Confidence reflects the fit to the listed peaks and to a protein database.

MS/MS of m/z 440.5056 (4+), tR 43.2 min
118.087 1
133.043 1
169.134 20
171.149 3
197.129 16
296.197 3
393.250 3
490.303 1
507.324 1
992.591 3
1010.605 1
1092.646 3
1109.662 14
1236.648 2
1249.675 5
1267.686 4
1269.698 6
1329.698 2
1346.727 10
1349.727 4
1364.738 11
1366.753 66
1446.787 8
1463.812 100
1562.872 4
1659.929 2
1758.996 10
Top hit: PVVPPC(+57.02)PGRIRHFKV, 0.99
Modifications: carbamidomethylation on C6 | Molecular formula: C81H131N25O17S | Monoisotopic mass: 1757.9875 Da | Precursor mass error: +3.3 ppm | Intensity explained: 86% | Bonds covered: 7 of 14 | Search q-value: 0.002 | Protein: Alpha-2-HS-glycoprotein (AHSG, P02765) | Neutral mass: 1757.993 Da | Residues the ladder does not order: P1-V2, P7-H12, F13-K14
Fragment assignments: 118.087 y1, 133.043 imm(C(cam)), 169.134 a2, 197.129 b2, 296.197 b3, 393.250 b4, 490.303 b5, 1092.646 y9-NH3, 1109.662 y9, 1269.698 y10, 1349.727 b12-NH3, 1366.753 b12, 1446.787 y12-NH3, 1463.812 y12, 1562.872 y13, 1758.996 precursor

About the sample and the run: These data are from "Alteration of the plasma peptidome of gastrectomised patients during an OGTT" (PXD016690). Sample source (organism): Homo sapiens. The sample: material: blood plasma; extract: acetonitrile precipitation and HLB solid-phase extraction (peptides). No protease step here; the peptides were measured undigested. The spectra were recorded on Q Exactive.